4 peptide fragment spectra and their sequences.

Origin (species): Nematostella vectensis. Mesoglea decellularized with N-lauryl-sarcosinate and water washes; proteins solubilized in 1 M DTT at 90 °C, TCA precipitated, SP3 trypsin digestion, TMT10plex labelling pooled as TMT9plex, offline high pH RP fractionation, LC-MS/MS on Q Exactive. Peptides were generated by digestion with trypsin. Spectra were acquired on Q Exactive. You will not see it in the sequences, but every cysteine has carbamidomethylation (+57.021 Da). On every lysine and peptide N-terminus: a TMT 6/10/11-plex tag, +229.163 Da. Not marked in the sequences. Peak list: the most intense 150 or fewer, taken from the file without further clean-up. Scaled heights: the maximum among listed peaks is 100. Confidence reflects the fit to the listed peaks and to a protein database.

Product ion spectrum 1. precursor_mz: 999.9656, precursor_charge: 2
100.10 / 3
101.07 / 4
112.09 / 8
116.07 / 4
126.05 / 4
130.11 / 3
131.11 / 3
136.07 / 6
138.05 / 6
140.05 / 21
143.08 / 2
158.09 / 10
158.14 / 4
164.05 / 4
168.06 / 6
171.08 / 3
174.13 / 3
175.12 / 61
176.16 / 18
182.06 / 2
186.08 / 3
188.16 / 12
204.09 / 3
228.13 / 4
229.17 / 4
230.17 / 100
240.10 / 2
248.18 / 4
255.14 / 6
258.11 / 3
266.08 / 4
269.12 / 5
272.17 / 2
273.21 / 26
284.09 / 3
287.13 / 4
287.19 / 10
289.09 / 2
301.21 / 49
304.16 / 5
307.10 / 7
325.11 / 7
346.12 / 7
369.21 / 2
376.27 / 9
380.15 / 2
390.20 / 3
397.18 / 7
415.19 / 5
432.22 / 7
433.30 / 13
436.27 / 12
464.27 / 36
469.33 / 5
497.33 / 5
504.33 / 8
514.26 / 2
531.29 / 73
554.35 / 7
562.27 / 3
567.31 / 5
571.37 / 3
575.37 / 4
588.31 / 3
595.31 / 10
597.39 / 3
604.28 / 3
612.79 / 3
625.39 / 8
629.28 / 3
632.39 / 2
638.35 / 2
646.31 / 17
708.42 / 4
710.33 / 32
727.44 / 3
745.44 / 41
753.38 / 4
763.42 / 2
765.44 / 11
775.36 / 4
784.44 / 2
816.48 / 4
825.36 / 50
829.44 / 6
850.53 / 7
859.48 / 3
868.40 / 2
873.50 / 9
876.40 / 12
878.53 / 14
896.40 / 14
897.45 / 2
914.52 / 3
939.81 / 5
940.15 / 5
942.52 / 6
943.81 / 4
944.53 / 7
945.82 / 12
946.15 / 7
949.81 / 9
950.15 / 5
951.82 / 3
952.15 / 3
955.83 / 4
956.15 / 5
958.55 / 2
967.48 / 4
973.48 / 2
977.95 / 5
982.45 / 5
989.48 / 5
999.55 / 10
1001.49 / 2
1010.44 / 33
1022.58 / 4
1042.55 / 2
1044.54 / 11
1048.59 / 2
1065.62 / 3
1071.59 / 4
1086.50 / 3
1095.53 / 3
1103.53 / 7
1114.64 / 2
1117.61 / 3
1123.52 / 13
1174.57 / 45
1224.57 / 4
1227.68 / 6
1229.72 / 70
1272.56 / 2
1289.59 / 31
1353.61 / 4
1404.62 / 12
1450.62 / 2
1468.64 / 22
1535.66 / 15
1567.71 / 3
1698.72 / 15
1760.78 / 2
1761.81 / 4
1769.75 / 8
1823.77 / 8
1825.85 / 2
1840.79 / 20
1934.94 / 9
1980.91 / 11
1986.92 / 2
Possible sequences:
* AYMDDANITEDVQER (prob. 99%)
Intensity explained: 55%; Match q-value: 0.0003; Observed mass: 1997.917 Da
Peak labels: 230.17 intact tag, 531.29 y4+, 175.12 y1+, 825.36 b5+, 301.21 b1+, 1174.57 y10+, 464.27 b2+, 1010.44 b7+, 710.33 b4+, 1289.59 y11+, 273.21 a1+, 1468.64 b11+, 646.31 y5+, 1698.72 y14+, 1535.66 y13+, 896.40 b6+, 1123.52 b8+, 1404.62 y12+, 876.40 y7+, 436.27 a2+, 595.31 b3+, 158.09 y1-NH3+, 112.09 imm(R-NH3), 1103.53 y9+, 432.22 y3+, 346.12 internal TED, 136.07 imm(Y), 989.48 y8+, 982.45 a7+, 304.16 y2+, 415.19 y3-NH3+, 567.31 a3+, 1353.61 b10+, 775.36 y6+, 287.13 y2-NH3+, 228.13 internal NI, 101.07 imm(Q), 1224.57 b9+, 1567.71 b12+, 1095.53 a8+, 258.11 internal QE, 1086.50 y9-NH3+, 629.28 y5-NH3+, 240.10 internal QE-H2O, 1450.62 b11-H2O+, 514.26 y4-NH3+, 868.40 a6+, 1272.56 y11-NH3+

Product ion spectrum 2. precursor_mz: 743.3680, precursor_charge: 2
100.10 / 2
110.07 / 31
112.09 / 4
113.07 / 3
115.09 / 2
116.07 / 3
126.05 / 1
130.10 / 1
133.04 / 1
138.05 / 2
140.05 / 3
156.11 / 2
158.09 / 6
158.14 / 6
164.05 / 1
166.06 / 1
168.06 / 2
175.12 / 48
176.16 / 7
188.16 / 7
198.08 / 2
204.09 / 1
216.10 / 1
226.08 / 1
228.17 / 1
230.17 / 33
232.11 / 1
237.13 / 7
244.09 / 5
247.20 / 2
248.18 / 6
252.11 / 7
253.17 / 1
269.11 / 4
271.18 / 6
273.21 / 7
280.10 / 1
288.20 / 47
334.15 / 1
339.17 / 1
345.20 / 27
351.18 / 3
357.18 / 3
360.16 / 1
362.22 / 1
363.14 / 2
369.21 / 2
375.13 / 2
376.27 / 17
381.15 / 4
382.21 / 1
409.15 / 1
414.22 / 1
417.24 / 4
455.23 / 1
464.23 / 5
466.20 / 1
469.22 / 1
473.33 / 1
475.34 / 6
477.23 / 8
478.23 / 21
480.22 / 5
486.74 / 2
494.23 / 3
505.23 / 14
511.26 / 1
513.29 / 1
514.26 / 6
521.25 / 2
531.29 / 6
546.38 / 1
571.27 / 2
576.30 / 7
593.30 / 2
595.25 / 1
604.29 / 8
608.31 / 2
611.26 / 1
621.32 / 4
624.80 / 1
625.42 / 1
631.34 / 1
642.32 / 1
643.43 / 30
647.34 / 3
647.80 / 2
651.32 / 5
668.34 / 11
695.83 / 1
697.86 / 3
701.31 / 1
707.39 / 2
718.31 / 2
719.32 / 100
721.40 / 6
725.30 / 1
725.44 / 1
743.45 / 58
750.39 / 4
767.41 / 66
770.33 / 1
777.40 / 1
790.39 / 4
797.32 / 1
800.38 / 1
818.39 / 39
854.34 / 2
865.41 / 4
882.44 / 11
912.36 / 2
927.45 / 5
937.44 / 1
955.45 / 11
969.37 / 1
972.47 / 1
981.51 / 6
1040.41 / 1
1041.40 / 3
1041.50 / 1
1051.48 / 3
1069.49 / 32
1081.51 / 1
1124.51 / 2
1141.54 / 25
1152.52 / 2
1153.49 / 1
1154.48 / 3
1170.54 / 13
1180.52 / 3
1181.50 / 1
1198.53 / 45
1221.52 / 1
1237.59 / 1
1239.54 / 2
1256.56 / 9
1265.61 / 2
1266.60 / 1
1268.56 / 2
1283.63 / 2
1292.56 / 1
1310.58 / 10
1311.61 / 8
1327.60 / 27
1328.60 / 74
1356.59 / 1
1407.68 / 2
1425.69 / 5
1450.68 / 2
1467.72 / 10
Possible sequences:
* DCVDVHNELR (prob. 99%)
Intensity explained: 64%; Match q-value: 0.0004; Observed mass: 1484.721 Da
Peak labels: 719.32 b4+, 767.41 y6+, 175.12 y1+, 288.20 y2+, 1198.53 b8+, 818.39 b5+, 230.17 intact tag, 1069.49 b7+, 110.07 imm(H), 345.20 b1+, 1141.54 y9+, 478.23 b6++, 505.23 b2+, 1170.54 a8+, 668.34 y5+, 955.45 b6+, 882.44 y7+, 477.23 a2+, 604.29 b3+, 1311.61 b9+, 576.30 a3+, 237.13 internal VH, 252.11 internal HN, 531.29 y4+, 981.51 y8+, 514.26 y4-NH3+, 271.18 y2-NH3+, 158.09 y1-NH3+, 244.09 internal NE, 651.32 y5-NH3+, 927.45 a6+, 480.22 internal VHNE, 112.09 imm(R-NH3), 381.15 internal HNE, 865.41 y7-NH3+, 790.39 a5+, 750.39 y6-NH3+, 417.24 y3+, 1180.52 b8-H2O+, 494.23 internal HNEL, 357.18 internal NEL, 351.18 internal VHN, 1051.48 b7-H2O+, 1124.51 y9-NH3+, 363.14 internal HNE-H2O, 647.80 b9-NH3++, 375.13 internal CVD, 571.27 y9++, 226.08 internal NE-H2O, 469.22 b6-H2O++, 701.31 b4-H2O+, 339.17 internal NEL-H2O, 937.44 b6-H2O+, 1041.50 a7+, 466.20 internal DVHN, 133.04 imm(C(cam)), 1181.50 b8-NH3+, 216.10 internal NE-CO, 800.38 b5-H2O+

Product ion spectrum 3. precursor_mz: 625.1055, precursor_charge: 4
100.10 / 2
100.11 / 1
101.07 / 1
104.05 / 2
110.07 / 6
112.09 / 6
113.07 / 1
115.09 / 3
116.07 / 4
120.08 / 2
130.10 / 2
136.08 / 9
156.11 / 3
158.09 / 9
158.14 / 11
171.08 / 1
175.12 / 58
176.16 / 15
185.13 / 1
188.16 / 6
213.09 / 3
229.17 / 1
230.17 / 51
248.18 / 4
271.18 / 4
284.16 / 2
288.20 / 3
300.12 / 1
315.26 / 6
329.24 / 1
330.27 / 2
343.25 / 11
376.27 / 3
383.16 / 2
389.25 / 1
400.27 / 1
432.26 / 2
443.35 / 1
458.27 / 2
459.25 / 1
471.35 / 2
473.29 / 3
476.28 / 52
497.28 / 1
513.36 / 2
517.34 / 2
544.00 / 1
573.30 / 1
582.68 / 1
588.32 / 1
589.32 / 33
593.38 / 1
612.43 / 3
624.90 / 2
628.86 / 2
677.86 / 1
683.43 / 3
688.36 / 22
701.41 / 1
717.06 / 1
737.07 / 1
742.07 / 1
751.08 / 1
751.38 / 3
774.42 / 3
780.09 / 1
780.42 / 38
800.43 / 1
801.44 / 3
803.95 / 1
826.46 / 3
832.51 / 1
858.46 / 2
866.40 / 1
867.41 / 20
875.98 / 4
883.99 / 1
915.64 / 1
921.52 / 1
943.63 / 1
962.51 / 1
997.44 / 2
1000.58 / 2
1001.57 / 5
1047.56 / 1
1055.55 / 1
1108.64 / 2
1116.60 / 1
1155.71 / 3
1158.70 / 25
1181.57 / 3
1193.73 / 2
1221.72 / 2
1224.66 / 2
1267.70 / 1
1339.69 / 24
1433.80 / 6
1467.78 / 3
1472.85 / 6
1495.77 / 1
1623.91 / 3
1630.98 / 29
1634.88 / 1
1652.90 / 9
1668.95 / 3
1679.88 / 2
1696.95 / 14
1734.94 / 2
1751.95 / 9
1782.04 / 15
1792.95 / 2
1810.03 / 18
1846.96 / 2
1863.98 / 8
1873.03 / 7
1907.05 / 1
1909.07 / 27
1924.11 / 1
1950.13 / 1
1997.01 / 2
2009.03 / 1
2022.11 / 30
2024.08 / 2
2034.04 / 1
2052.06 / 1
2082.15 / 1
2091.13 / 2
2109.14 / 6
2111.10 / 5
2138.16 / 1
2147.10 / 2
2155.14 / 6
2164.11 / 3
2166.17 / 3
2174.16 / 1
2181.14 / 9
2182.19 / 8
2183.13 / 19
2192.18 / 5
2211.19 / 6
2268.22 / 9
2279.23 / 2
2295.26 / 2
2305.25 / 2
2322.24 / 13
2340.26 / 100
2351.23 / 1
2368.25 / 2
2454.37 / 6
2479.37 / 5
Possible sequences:
* LMDYDKDKIPDSTLR (prob. 99%)
Intensity explained: 54%; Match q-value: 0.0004; Observed mass: 2496.393 Da
Peak labels: 175.12 y1+, 476.28 y4+, 230.17 intact tag, 589.32 b3+, 2022.11 b11+, 1630.98 y10+, 1909.07 y12+, 1158.70 y8+, 1339.69 b7+, 688.36 y6+, 867.41 b5+, 1810.03 b9+, 1782.04 a9+, 1696.95 b8+, 343.25 b1+, 136.08 imm(Y), 158.09 y1-NH3+, 315.26 a1+, 112.09 imm(R-NH3), 2155.14 y14+, 2109.14 b12+, 2192.18 b13-H2O+, 271.18 y2-NH3+, 683.43 internal DKIP, 1668.95 a8+, 801.44 y7+, 288.20 y2+, 213.09 internal PD, 473.29 internal DK, 751.38 internal DYDK, 458.27 y4-H2O+, 471.35 internal KI, 2305.25 b14-H2O+, 1224.66 b6+, 2091.13 b12-H2O+, 628.86 y9-NH3++, 104.05 imm(M), 2024.08 y13+, 459.25 y4-NH3+, 300.12 internal PDS, 389.25 y3+, 443.35 internal KI-CO, 943.63 internal KDKI, 588.32 internal DKD, 582.68 y11+++

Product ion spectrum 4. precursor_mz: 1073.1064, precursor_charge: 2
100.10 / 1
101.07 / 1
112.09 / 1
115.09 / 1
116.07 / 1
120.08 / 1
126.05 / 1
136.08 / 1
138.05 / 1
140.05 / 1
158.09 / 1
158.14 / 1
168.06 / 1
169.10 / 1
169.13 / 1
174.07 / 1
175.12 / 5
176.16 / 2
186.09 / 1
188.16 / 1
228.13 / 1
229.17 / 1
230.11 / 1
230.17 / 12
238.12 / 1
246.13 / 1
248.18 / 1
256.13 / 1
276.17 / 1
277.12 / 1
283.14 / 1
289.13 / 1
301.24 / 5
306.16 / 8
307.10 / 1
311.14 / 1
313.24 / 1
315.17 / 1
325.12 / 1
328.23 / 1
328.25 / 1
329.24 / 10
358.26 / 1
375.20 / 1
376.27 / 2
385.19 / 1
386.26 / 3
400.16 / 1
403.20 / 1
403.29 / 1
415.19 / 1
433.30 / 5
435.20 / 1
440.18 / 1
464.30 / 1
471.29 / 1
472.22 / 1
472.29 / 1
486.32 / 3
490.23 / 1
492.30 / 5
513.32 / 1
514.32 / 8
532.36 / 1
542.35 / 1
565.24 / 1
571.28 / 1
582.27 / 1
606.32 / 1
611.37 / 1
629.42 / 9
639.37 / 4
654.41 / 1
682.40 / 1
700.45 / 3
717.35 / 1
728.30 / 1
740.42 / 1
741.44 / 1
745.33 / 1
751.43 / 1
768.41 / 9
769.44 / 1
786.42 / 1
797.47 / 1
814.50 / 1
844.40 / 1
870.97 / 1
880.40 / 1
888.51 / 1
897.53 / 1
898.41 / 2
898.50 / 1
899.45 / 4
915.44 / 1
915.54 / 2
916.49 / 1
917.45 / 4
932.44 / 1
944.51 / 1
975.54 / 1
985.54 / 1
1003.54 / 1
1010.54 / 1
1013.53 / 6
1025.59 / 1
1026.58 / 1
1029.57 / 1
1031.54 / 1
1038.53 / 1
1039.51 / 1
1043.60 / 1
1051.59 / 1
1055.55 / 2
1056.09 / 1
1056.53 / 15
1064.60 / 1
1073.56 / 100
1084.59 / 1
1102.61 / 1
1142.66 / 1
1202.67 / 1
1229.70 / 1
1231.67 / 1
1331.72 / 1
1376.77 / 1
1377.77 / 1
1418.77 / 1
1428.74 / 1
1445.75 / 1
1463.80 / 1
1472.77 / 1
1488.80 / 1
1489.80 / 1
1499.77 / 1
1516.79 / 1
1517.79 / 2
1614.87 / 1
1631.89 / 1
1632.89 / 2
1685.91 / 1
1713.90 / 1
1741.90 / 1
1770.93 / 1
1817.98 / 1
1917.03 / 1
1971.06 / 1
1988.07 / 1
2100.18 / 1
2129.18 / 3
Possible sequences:
* VGQPASFSVQTNAPVGK (prob. 99%)
Intensity explained: 29%; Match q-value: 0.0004; Observed mass: 2144.198 Da
Peak labels: 230.17 intact tag, 329.24 b1+, 629.42 y4+, 514.32 b3+, 433.30 y2+, 301.24 a1+, 486.32 a3+, 386.26 b2+, 700.45 y5+, 376.27 y1+, 915.54 y7+, 1517.79 b13+ isotope, 814.50 y6+, 611.37 b4+, 769.44 b6+, 682.40 b5+, 1003.54 b8+, 1043.60 y8+, 1102.61 b9+, 1516.79 b13+, 1631.89 y14+, 654.41 a5+, 1445.75 b12+, 1229.70 y10+, 1026.58 y8-NH3+, 1142.66 y9+, 898.50 b7-H2O+, 1463.80 y12+, 256.13 internal PAS, 1084.59 b9-H2O+, 1331.72 b11+, 1614.87 y14-NH3+, 532.36 y3+, 403.20 internal PASF, 751.43 b6-H2O+, 1428.74 b12-NH3+, 1376.77 y11+, 741.44 a6+, 238.12 internal PAS-H2O, 120.08 imm(F), 975.54 a8+, 797.47 y6-NH3+, 101.07 imm(Q), 1025.59 y8-H2O+, 415.19 internal QTNA, 490.23 internal PASFS, 1488.80 a13+, 358.26 a2+, 315.17 internal SVQ, 1499.77 b13-NH3+, 897.53 y7-H2O+